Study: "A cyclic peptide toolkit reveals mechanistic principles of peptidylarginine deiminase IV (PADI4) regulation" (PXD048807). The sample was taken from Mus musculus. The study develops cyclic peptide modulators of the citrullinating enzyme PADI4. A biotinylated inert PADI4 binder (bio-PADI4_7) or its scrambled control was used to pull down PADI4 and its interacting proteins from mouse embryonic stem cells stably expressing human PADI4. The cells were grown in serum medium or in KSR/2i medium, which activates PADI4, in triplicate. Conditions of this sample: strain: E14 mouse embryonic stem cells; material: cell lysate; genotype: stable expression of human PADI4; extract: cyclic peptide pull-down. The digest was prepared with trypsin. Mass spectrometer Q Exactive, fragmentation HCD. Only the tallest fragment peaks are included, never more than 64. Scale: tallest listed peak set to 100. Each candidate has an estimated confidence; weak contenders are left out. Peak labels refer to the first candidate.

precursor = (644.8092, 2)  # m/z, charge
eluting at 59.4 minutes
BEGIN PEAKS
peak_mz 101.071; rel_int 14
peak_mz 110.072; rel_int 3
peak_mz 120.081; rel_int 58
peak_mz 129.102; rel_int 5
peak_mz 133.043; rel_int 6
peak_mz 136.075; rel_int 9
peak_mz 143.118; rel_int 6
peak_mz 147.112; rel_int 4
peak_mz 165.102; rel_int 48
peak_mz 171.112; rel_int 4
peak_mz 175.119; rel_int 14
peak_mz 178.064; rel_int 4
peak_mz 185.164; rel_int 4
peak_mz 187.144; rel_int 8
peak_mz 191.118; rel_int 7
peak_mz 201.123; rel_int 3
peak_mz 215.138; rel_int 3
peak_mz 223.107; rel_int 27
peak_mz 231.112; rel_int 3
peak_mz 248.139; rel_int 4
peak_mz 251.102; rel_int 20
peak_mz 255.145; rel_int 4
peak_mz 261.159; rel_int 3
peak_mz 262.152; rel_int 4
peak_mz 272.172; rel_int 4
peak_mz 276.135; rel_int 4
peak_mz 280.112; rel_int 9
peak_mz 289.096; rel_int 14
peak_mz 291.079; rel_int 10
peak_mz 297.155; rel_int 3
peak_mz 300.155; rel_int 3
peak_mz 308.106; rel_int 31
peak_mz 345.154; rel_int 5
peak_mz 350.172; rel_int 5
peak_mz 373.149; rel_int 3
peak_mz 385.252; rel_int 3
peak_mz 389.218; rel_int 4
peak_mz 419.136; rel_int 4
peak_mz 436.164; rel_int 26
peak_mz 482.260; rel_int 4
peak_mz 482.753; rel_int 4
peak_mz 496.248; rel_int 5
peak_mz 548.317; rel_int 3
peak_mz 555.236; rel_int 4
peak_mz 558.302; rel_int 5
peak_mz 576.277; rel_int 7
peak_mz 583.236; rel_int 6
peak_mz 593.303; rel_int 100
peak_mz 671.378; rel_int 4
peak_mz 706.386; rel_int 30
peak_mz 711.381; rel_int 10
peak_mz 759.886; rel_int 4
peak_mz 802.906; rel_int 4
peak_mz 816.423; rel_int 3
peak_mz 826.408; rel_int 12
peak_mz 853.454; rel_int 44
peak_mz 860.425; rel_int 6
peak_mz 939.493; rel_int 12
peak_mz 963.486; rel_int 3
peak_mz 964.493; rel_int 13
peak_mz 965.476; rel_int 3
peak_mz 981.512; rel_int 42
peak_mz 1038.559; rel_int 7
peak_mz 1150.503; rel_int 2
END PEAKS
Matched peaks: [(175.119, "y1"), (262.152, "y2"), (496.248, "y4"), (593.303, "y5"), (297.155, "y5++"), (706.386, "y6"), (853.454, "y7"), (981.512, "y8"), (308.106, "b2"), (436.164, "b3"), (583.236, "b4"), (576.277, "y5-NH3"), (964.493, "y8-NH3"), (482.260, "y8-H2O++"), (419.136, "b3-NH3"), (280.112, "a2"), (555.236, "a4"), (248.139, "internal QF-CO"), (261.159, "internal FL"), (276.135, "internal QF"), (289.096, "internal C(+57.02)Q"), (389.218, "internal QFL"), (101.071, "immonium Q"), (120.081, "immonium F"), (133.043, "immonium C(cam)")]
Plausible peptides:
* FC(+57.02)QFLPSFSR: confident
PTMs: carbamidomethylation on C2 | Calculated monoisotopic mass: 1287.6070 Da | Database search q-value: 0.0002 | Measured neutral mass: 1287.604 Da | Residues the ladder does not order: F1-C2, S7-F8